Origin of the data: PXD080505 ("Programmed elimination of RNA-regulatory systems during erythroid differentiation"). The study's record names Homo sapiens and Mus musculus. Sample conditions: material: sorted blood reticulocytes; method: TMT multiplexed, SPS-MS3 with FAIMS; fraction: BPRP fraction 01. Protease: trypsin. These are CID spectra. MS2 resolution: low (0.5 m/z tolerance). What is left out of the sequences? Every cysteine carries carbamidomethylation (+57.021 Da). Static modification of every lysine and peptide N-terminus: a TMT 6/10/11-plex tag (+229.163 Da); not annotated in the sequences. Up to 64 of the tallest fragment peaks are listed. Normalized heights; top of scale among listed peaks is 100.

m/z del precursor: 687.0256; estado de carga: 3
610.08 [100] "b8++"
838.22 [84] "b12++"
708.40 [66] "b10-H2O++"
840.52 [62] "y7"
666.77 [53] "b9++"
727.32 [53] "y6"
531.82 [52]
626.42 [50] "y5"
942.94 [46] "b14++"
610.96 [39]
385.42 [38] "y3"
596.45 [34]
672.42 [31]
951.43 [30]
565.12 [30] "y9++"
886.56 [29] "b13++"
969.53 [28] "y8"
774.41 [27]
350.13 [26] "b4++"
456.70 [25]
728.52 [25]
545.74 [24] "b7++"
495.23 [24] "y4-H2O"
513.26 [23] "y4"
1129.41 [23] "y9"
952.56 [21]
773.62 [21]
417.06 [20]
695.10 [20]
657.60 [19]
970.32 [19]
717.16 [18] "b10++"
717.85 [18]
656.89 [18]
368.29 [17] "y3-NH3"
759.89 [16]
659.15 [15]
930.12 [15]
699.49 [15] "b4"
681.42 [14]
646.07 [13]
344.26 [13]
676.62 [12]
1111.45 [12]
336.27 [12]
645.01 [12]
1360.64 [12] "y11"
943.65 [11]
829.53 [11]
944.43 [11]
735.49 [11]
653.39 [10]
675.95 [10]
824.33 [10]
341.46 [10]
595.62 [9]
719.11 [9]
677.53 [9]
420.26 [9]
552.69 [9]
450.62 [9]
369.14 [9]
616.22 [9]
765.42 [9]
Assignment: RSPEACCELTLQPLR
Confidence: confident
Mods: only the fixed ones
Chemical formula: C83[13C]4H148N25[15N]O27S2
Calculated monoisotopic mass: 2058.0553 Da
Precursor error: -0.2 ppm
Matched intensity: 53%